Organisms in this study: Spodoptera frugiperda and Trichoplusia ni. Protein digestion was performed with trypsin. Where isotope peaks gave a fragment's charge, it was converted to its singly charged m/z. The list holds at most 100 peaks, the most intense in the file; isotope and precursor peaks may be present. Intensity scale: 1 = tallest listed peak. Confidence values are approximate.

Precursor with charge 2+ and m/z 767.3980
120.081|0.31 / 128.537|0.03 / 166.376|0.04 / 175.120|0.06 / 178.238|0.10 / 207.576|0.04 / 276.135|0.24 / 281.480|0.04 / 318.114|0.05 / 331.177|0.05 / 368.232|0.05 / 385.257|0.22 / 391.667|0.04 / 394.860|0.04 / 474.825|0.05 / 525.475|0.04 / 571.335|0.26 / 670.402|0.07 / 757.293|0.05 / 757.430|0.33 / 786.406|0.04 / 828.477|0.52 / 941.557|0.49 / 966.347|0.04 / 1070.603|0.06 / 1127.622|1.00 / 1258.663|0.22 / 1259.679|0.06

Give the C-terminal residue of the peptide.
Arginine, i.e. R.

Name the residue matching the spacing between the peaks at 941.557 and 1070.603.
gap=129.046; residue=glutamate (E); residue mass=129.043

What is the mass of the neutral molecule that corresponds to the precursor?
A neutral mass of 1532.781 Da follows from (m/z − 1.00728) × 2.

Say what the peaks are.
175.120 is y1 +R; 385.257 is y3 +PI; 571.335 is y4 +W; 670.402 is y5 +V; 757.430 is y6 +S; 828.477 is y7 +A; 941.557 is y8 +I; 1070.603 is y9 +E; 1127.622 is y10 +G; 1258.663 is y11 +M; 276.135 is b3 +AGF; 368.232 is y3-NH3; 318.114 is int(MGE); 120.081 is immonium F

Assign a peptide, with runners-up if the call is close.
AGFMGEIASVWPIR (confidence 95%); alternatively AGFMGEIASVWPLR (confidence 5%)
Leucine and isoleucine cannot be told apart here.

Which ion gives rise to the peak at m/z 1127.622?
The peak at m/z 1127.622 belongs to y10, i.e. the last 10 residues (GEIASVWPIR), charge 1+.